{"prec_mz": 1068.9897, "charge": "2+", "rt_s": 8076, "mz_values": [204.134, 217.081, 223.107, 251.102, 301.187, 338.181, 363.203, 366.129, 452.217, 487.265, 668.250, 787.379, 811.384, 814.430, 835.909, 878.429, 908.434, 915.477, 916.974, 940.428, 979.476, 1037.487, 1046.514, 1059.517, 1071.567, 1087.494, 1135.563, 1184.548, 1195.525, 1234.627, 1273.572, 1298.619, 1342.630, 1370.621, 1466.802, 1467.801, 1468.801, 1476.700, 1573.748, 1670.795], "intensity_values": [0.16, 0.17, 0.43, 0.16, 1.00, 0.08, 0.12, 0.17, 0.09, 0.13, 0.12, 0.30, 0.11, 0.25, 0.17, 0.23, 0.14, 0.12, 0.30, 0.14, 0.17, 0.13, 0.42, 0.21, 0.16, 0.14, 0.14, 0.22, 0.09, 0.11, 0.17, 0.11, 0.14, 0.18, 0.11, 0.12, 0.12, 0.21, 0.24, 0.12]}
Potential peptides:
- SYDTPPPALTESDEFWPGK | firm, 99%
Modified residues: none
Calculated monoisotopic mass: 2135.9688 Da
Error: -1.8 ppm
Explained intensity: 45%
Bond coverage: 9 of 18
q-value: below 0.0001
Protein match: 2,3-bisphosphoglycerate-dependent phosphoglycerate mutase (gpmA, Q8KFC8)
Taxon: Chlorobaculum tepidum
Precursor neutral mass: 2135.965 Da
Order not shown by the fragments: S1-Y2, P7-L9, T10-F15, G18-K19
Ions assigned: 204.134 y2, 217.081 internal-DT, 223.107 a2, 251.102 b2, 301.187 y3, 363.203 internal-PPPA, 366.129 b3, 487.265 y4, 787.379 y14 2+, 835.909 y15 2+, 1195.525 y10, 1476.700 y13, 1573.748 y14, 1670.795 y15
Further peaks fit a co-eluting peptide: VALGGAQELYGVTPDLTTM(ox)GK (2+, m/z 1069.05): 452.217 y4, 878.429 y8, 979.476 y9, 1135.563 y11, 1298.619 y12

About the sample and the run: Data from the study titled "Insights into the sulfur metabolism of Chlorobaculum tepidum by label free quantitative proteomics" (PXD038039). Biological source: Chlorobaculum tepidum TLS. Experimental condition: material: whole cell lysate; time: 20 hours post incubation. For digestion, trypsin was used. Precursor fragmentation: HCD.